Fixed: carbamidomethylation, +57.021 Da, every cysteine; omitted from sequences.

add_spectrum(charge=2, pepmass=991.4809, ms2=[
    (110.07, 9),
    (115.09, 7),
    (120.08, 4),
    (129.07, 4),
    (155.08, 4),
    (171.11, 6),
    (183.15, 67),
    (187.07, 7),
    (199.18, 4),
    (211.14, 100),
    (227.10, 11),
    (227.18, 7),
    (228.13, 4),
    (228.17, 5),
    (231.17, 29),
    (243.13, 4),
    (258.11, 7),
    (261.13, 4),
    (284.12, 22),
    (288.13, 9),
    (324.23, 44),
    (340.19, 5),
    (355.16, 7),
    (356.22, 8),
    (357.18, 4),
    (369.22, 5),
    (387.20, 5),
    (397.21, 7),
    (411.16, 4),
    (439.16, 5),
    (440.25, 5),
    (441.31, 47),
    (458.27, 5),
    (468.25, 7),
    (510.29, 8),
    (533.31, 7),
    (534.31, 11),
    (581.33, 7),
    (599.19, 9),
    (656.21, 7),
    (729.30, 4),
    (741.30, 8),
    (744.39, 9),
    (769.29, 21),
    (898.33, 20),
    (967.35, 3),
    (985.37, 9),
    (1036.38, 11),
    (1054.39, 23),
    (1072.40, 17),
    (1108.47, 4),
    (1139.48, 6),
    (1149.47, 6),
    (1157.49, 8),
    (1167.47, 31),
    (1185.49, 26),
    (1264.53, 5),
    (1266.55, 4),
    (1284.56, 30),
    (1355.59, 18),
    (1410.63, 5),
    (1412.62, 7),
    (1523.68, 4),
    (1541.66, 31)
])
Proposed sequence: GEDHCGIESSIVAGEPLLV (55%); GEDHCGIESSIVAGEPLIV (40%)
What each peak is for the first candidate:
ion	m/z
y2	231.17
y4	441.31
b2	187.07
b4	439.16
b5	599.19
b6	656.21
b7	769.29
b8	898.33
b9	985.37
b10	1072.40
b11	1185.49
b12	1284.56
b13	1355.59
b14	1412.62
b15	1541.66
b10-H2O	1054.39
b11-H2O	1167.47
b12-H2O	1266.55
a4	411.16
a7	741.30
a11	1157.49
int. AG	129.07
int. GI	171.11
int. PL-CO	183.15
int. LL-CO	199.18
int. PL	211.14
int. EP	227.10
int. LL	227.18
int. VAG	228.13
int. IE	243.13
int. AGE	258.11
int. GEP	284.12
int. PLL	324.23
int. EPL	340.19
int. AGEP	355.16
int. VAGE	357.18
int. GEPL	397.21
imm H	110.07

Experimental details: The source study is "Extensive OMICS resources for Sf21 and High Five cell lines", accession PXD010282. Organisms in this study: Spodoptera frugiperda and Trichoplusia ni. Sample conditions: strain: Sf21; material: cells; extract: tryptic peptides, high pH reversed-phase prefractionated; method: MaxQuant Andromeda peak list, HCD FTMS. enzyme=trypsin. These are deconvoluted peaks, so an ion of higher charge, the precursor included, can appear at its 1+ m/z.